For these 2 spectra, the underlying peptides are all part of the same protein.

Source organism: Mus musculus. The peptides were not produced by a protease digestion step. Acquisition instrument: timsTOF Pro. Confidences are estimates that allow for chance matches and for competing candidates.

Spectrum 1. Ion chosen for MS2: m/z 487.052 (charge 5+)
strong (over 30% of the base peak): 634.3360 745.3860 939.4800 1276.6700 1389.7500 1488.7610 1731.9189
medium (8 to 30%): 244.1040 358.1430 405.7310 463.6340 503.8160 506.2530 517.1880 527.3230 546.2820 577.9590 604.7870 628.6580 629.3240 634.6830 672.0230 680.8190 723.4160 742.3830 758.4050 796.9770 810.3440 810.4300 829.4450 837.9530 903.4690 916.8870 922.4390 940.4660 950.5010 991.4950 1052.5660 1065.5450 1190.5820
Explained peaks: 1389.75: y11, 939.48: y7, 1276.67: y10, 1731.92: y14, 405.73: y6^2, 1052.57: y8, 950.50: y16^2, 837.95: y13^2, 629.32: b6, 991.50: b18-H2O^2, 829.45: y13-NH3^2, 723.42: y5
Sequence: VCCLLPAGWVLSHLESYKKRE
Est. probability: 90%

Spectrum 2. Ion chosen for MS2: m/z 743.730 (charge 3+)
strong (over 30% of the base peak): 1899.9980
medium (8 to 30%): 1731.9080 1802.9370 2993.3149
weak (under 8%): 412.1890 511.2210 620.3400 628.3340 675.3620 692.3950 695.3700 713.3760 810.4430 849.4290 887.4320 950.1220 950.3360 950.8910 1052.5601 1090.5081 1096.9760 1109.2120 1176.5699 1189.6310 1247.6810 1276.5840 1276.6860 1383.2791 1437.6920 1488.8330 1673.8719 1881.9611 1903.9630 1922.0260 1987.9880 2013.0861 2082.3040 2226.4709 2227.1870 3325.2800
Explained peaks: 1900.00: y16, 1802.94: y15, 1731.91: y14, 1881.96: y16-H2O, 1488.83: y12, 695.37: y11^2, 2013.09: y17, 1052.56: y8, 1276.69: y10, 810.44: y6, 1189.63: y9
Sequence: CLLPAGWVLSHLESYKKRE
Est. probability: 99%

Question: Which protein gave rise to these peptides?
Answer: Cytochrome c oxidase subunit 8A, mitochondrial (Cox8a, Q64445).

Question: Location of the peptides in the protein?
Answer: VCCLLPAGWVLSHLESYKKRE (49-69), CLLPAGWVLSHLESYKKRE (51-69).

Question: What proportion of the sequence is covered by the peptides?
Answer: They cover 21 of 69 residues (30%).